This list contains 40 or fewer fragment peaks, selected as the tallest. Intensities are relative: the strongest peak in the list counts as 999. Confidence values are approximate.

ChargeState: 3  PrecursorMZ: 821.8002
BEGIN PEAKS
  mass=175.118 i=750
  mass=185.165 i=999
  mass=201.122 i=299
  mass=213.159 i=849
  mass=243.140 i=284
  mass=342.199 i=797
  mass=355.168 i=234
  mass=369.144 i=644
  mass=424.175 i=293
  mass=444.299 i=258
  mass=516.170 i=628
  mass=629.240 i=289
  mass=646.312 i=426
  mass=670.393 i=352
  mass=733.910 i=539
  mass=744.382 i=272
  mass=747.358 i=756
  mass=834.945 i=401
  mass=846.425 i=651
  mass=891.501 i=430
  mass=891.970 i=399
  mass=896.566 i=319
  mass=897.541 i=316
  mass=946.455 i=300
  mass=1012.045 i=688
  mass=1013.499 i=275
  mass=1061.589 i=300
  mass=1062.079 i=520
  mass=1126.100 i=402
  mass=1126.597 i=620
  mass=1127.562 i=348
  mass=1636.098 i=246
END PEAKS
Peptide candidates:
* VLEVLQLSDALRDDILPELGVR (99%)
Modified residues: none
Calculated mass: 2462.3744 Da
Precursor mass error: +1.8 ppm
Bond coverage: 11 of 21
Protein: Cysteine--tRNA ligase, cytoplasmic (Cars1, Q9ER72)
Protein positions: 690-711
Species: Mus musculus
Neutral mass: 2462.379 Da
Order not shown by the fragments: V1-L2, L5-Q6, S8-D9, A10-R12, P17-E18, L19-V21
Peak assignments: 175.118 is y1, 444.299 is y4, 670.393 is y6, 896.566 is y8, 1126.597 is y10, 733.910 is y13^2, 834.945 is y15^2, 891.501 is y16^2, 1012.045 is y18^2, 1061.589 is y19^2, 1126.100 is y20^2, 213.159 is b2, 342.199 is b3, 185.165 is a2, 201.122 is int(LS)

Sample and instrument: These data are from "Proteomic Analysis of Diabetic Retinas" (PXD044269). Taxonomy: Mus musculus. The study asks how diabetes changes the retinal proteome and O-glycoproteome in mice. Retinas from streptozotocin-induced diabetic and vehicle-treated control mice were taken 12 weeks after injection and analysed by global GeLC-MS/MS proteomics, with a separate O-glycan enriched workflow. Sample details: strain: C57BL/6J; material: retina; extract: global proteome (no glycan enrichment). Digestion protease: trypsin. Fragmentation by HCD; spectra measured on LTQ Orbitrap Velos.